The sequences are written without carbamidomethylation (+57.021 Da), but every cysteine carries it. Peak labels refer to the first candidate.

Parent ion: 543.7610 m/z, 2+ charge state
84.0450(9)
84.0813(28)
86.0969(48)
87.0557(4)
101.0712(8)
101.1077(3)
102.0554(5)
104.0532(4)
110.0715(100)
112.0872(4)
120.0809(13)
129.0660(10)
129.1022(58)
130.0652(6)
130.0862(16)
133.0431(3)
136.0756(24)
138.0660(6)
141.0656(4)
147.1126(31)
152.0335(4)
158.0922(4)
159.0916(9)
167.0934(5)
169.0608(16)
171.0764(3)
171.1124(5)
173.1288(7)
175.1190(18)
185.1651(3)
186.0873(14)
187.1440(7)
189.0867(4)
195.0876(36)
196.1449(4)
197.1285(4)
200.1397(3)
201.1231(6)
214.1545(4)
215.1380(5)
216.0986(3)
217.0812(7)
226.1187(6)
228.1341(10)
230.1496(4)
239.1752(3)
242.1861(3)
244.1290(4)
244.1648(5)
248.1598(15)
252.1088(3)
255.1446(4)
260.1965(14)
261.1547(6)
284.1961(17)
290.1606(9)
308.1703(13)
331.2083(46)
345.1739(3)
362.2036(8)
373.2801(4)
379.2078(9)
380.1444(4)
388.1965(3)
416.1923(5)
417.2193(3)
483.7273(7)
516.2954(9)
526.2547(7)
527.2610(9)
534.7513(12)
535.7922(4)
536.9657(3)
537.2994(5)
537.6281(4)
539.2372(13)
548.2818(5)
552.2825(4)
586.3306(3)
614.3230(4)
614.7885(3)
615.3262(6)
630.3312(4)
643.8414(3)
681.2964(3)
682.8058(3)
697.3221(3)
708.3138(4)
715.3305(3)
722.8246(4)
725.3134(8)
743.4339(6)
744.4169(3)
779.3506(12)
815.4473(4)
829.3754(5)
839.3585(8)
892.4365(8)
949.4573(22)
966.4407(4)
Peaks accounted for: {"147.1126": "y1", "248.1598": "y2", "362.2036": "y3", "548.2818": "y4", "708.3138": "y5", "779.3506": "y6", "892.4365": "y7", "949.4573": "y8", "195.0876": "b2", "308.1703": "b3", "379.2078": "b4", "539.2372": "b5", "725.3134": "b6", "839.3585": "b7", "129.1022": "y1-H2O", "130.0862": "y1-NH3", "230.1496": "y2-H2O", "345.1739": "y3-NH3", "290.1606": "b3-H2O", "167.0934": "a2", "697.3221": "a6", "534.7513": "parent-H2O^2", "171.1124": "int. GL", "216.0986": "int. NT", "84.0813": "imm. K-NH3", "86.0969": "imm. L/I", "87.0557": "imm. N", "101.1077": "imm. K", "110.0715": "imm. H", "133.0431": "imm. C(cam)", "159.0916": "imm. W"}
Peptide candidates:
1) HGLACWNTK 0.99
Calculated mass: 1085.5076 Da
Error: -0.2 ppm
Bonds covered: 8 of 8
Protein match: Bee-milk protein (100116091, A0A7M6UFA6)
Residues: 322-330
Stretches of unproven order: none

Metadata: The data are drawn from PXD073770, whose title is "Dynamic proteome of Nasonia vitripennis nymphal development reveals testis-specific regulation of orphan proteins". Biological source: Nasonia vitripennis. Proteins were subjected to digestion with trypsin. For these measurements the instrument was Q Exactive HF.